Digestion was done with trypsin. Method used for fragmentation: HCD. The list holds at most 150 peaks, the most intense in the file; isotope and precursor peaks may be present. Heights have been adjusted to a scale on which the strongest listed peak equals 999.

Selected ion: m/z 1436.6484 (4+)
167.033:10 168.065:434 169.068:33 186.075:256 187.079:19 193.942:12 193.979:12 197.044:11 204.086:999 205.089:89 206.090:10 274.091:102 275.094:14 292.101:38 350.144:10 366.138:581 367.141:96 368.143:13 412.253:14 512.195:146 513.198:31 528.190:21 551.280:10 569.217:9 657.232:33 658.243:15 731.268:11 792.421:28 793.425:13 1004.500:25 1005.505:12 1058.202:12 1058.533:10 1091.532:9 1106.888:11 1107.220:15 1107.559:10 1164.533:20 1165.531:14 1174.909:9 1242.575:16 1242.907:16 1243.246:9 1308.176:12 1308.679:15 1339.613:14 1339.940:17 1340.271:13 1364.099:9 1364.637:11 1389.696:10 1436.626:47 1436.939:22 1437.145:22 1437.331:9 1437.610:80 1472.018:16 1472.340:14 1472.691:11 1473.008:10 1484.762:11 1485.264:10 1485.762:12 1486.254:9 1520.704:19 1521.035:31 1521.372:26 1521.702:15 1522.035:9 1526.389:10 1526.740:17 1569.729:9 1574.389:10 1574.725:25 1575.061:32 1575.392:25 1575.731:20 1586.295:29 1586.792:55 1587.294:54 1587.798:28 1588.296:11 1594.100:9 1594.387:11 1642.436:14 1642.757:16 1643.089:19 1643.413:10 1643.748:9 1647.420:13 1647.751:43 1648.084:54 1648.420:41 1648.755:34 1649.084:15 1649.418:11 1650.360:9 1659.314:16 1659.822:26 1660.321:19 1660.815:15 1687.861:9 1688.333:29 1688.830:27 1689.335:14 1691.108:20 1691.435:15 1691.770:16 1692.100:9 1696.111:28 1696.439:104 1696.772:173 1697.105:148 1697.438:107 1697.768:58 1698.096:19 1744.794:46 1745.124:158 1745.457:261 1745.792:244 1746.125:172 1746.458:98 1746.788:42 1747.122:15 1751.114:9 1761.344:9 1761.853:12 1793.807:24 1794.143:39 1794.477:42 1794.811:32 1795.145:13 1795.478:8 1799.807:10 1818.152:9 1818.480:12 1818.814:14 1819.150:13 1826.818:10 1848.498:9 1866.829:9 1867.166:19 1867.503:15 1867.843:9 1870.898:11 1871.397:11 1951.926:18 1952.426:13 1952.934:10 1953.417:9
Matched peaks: y4 (551.28), y7 +GAL (792.42), y9 +PD (1004.50), y10 +C[Carbamidomethyl] (1164.53), y12 +TV (1364.64), HexNAc-2H2O oxonium (168.07), HexNAc-H2O oxonium (186.08), HexNAc oxonium (204.09), NeuAc-H2O oxonium (274.09), NeuAc oxonium (292.10), HexHexNAc oxonium (366.14), HexHexNAcFuc oxonium (512.20), Hex2HexNAc oxonium (528.19), HexHexNAcNeuAc oxonium (657.23), Y0(2+) (1484.76), Y1(2+) (1586.30), Y1+Fuc(2+) (1659.31), HexNAc-2H2O oxonium+i (169.07), HexNAc-H2O oxonium+i (187.08), HexNAc oxonium+i (205.09), HexNAc oxonium+2i (206.09), NeuAc-H2O oxonium+i (275.09), HexHexNAc oxonium+i (367.14), HexHexNAc oxonium+2i (368.14), HexHexNAcFuc oxonium+i (513.20), y7+i (793.43), y9+i (1005.51), y10+i (1165.53), Y0(2+)+i (1485.26), Y0(2+)+2i (1485.76), Y0(2+)+3i (1486.25), Y1(2+)+i (1586.79), Y1(2+)+2i (1587.29), Y1(2+)+3i (1587.80), Y1+Fuc(2+)+i (1659.82), Y1+Fuc(2+)+2i (1660.32), Y1+Fuc(2+)+3i (1660.82)
Best hit: FLKPYTLEEQKNLTVC[Carbamidomethyl]PDGALFEQK with an N-glycan of about 2774 Da, composition not settled, taking the precursor as the M+1 isotope peak
Assignment confidence: 0.90
Next best: none in contention